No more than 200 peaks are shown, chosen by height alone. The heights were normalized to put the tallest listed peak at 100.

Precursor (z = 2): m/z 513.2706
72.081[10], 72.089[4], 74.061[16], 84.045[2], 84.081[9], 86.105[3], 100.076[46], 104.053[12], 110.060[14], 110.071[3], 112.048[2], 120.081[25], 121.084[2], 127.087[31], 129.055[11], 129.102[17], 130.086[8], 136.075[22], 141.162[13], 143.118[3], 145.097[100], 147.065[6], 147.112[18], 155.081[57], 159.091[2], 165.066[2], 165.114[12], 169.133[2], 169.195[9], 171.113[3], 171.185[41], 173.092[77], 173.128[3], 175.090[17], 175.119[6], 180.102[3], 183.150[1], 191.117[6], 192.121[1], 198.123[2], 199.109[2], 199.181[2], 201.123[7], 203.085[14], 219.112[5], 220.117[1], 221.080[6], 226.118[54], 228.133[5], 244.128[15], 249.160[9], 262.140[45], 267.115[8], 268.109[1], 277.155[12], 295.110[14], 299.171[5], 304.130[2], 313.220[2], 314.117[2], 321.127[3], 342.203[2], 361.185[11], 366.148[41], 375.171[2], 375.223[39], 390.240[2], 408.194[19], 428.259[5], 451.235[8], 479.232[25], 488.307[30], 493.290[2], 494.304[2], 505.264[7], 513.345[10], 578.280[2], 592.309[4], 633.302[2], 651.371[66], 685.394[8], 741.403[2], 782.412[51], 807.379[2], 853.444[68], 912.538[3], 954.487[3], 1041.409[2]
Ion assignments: 74.061 (Imm-T); 84.081 (Imm-K-NH3); 104.053 (Imm-M); 129.102 (y1-H2O); 130.086 (y1-NH3); 136.075 (Imm-Y); 145.097 (a2); 147.112 (y1); 155.081 (b2-H2O); 173.092 (b2); 175.090 (int AM-CO); 203.085 (int AM); 226.118 (b3-H2O); 244.128 (b3); 249.160 (int YL-CO); 262.140 (y2); 267.115 (int MY-CO); 277.155 (int YL); 295.110 (int MY); 304.130 (int TAM); 342.203 (int LID); 366.148 (int AMY); 375.171 (b4); 375.223 (y3); 390.240 (int YLI); 408.194 (int MYL); 479.232 (int AMYL); 488.307 (y4); 505.264 (int YLID); 633.302 (b6-H2O); 651.371 (y5); 782.412 (y6); 853.444 (y7); 954.487 (y8)
Interpretation: ATAMYLIDK, 99%
Elemental formula: C46H76N10O14S | Calculated monoisotopic mass: 1024.5263 Da | Explained intensity: 71% | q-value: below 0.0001 | Protein match: DNA topoisomerase I (SMACR_04614, A0A8S8ZYZ8) | Order not shown by the fragments: none

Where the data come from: The sample material stems from Sordaria macrospora. Experimental condition: strain: R19027 (wild type); genotype: wild type; genome: PRJNA391581; material: mycelium; time: 7 days; medium: BMM liquid medium; method: trypsin digestion, pH 8. Protease for the digest: trypsin.